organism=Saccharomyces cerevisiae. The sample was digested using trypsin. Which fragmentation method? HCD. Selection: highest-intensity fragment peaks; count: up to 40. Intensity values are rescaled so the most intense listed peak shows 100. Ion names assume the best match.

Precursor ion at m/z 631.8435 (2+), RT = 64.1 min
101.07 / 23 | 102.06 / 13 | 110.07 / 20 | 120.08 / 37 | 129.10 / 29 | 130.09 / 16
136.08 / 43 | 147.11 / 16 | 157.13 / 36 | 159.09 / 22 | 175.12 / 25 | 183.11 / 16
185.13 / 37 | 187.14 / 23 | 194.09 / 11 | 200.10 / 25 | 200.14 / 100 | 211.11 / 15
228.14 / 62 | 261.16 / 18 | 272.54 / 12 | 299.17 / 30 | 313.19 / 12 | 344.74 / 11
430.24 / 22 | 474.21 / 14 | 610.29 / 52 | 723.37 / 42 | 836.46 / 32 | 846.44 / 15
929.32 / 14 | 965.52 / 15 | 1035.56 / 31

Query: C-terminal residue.
That is lysine (K).

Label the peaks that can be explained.
147.11: y1, 261.16: y2, 610.29: y5, 723.37: y6, 836.46: y7, 1035.56: y9, 228.14: b2, 299.17: b3, 129.10: y1-H2O, 130.09: y1-NH3, 211.11: b2-NH3, 200.14: a2, 157.13: internal LA-CO, 185.13: internal LA, 200.10: internal AQ, 313.19: internal LAQ, 101.07: Q immonium, 102.06: E immonium, 136.08: Y immonium

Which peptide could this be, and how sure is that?
NLAQLLGYENK
ID confidence: 99%

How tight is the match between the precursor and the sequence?
The mass error is +4.6 ppm, as the calculated m/z is 631.8406.